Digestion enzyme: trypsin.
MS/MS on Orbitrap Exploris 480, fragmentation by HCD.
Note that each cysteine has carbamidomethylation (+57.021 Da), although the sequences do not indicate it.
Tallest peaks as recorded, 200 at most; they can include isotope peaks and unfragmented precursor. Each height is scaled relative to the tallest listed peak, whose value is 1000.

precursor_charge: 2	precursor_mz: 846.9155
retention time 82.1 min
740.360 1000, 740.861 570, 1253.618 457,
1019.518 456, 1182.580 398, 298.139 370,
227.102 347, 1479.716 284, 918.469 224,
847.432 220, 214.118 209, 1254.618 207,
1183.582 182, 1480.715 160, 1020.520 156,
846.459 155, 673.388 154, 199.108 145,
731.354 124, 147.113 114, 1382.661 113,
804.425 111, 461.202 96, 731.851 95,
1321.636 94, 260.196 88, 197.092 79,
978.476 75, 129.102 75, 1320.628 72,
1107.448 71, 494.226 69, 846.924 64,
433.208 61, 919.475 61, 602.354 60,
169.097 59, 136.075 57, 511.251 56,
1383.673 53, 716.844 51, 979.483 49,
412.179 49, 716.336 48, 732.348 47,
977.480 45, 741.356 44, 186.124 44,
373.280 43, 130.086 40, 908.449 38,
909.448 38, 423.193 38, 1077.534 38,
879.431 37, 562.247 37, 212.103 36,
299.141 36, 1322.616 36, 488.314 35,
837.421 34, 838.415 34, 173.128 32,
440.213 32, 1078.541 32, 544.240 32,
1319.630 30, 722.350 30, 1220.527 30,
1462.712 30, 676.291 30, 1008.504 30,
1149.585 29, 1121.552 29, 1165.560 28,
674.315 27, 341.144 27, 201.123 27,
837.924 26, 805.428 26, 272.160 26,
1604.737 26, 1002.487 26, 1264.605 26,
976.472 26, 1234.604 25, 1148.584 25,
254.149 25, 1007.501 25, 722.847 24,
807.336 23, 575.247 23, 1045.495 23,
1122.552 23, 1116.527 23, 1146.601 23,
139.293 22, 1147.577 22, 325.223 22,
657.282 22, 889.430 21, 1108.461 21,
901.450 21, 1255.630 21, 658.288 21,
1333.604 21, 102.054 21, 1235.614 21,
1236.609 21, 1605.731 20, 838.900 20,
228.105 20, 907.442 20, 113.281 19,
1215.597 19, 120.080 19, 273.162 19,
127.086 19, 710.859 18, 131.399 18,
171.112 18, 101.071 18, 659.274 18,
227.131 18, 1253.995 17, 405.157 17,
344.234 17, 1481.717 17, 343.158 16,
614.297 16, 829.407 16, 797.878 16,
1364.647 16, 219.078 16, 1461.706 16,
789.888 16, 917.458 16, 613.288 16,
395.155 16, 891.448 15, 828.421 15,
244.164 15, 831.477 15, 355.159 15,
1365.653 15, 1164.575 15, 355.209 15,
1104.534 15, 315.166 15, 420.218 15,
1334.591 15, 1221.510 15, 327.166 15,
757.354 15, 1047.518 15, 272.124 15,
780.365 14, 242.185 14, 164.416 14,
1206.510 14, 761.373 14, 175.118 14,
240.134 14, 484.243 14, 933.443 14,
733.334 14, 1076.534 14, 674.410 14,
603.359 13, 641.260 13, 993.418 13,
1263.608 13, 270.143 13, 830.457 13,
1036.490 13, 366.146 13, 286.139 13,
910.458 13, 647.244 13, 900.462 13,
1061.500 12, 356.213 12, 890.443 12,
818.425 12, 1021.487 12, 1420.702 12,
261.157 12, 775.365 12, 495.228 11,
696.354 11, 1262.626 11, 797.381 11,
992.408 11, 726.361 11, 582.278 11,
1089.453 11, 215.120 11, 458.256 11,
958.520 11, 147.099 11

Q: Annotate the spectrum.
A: 147.113: y1 +K | 260.196: y2 +L | 373.280: y3 +I | 602.354: y5 +ND | 673.388: y6 +A | 804.425: y7 +M | 918.469: y8 +N | 1019.518: y9 +T | 1182.580: y10 +Y | 1253.618: y11 +A | 1382.661: y12 +E | 1479.716: y13 +P | 740.360: y13++ | 797.381: y14++ +N | 214.118: b2 +VN | 440.213: b4 +PE | 511.251: b5 +A | 674.315: b6 +Y | 775.365: b7 +T | 129.102: y1-H2O | 130.086: y1-NH3 | 242.185: y2-H2O | 900.462: y8-H2O | 901.450: y8-NH3 | 1002.487: y9-NH3 | 1164.575: y10-H2O | 1165.560: y10-NH3 | 1364.647: y12-H2O | 1461.706: y13-H2O | 731.354: y13-H2O++ | 197.092: b2-NH3 | 494.226: b5-NH3 | 657.282: b6-NH3 | 757.354: b7-H2O | 186.124: a2 | 199.108: internal PE-CO | 212.103: internal NP | 227.102: internal PE | 298.139: internal PEA | 341.144: internal NPE | 343.158: internal NDI | 412.179: internal NPEA | 461.202: internal PEAY | 562.247: internal PEAYT | 676.291: internal PEAYTN | 102.054: immonium E | 136.075: immonium Y | 215.120: b2 isotope | 228.105: internal PE isotope | 299.141: internal PEA isotope | 495.228: b5-NH3 isotope | 603.359: y5 isotope | 731.851: y13-H2O++ isotope | 732.348: y13-H2O++ 2nd isotope | 740.861: y13++ isotope | 741.356: y13++ 2nd isotope | 797.878: y14++ isotope | 805.428: y7 isotope | 919.475: y8 isotope | 1020.520: y9 isotope | 1183.582: y10 isotope | 1254.618: y11 isotope | 1255.630: y11 2nd isotope | 1365.653: y12-H2O isotope | 1383.673: y12 isotope | 1480.715: y13 isotope | 1481.717: y13 2nd isotope

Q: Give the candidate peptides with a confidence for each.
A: VNPEAYTNMANDILK
Estimated confidence: 0.99